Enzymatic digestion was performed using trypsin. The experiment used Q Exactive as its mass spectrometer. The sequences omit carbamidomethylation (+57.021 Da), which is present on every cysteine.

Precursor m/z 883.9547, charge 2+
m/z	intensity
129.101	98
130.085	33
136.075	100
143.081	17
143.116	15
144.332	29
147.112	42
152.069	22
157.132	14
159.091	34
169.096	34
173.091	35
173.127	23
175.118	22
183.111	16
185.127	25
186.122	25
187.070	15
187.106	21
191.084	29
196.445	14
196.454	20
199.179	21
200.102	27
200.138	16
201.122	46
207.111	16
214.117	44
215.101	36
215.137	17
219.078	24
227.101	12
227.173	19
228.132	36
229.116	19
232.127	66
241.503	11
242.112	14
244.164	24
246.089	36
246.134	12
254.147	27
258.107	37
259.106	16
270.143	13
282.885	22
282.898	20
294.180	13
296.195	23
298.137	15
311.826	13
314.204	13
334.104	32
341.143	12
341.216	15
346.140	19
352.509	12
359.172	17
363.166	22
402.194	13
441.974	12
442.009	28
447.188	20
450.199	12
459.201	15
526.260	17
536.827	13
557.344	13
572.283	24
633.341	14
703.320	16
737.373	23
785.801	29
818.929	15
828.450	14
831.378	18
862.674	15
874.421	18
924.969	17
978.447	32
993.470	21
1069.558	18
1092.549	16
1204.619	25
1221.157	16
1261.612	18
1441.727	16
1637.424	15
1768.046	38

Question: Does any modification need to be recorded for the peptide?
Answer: Modifications to report: none.

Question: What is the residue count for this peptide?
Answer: It contains 15 residues.

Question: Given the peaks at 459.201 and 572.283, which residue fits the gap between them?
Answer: A gap of 113.082 fits leucine or isoleucine (L/I), residue mass 113.084.

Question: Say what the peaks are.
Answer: 232.127 is y2 +NV; 363.166 is y3 +M; 450.199 is y4 +S; 214.117 is b2 +VN; 459.201 is b4 +MN; 572.283 is b5 +I; 703.320 is b6 +M; 831.378 is b7 +Q; 978.447 is b8 +F; 1204.619 is b10 +LL; 215.101 is y2-NH3; 346.140 is y3-NH3; 186.122 is a2

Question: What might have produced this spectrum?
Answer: VNMNIMQFLLLSMNV, secure

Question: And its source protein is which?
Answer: Calpain 9 (CAPN9, A0A671TLG5), residues 671 to 685.

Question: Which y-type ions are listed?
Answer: y2, y3 and y4.

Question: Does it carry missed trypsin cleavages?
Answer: No missed cleavages.

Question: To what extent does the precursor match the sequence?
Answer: Theoretical m/z = 883.9537, thus error = +1.1 ppm.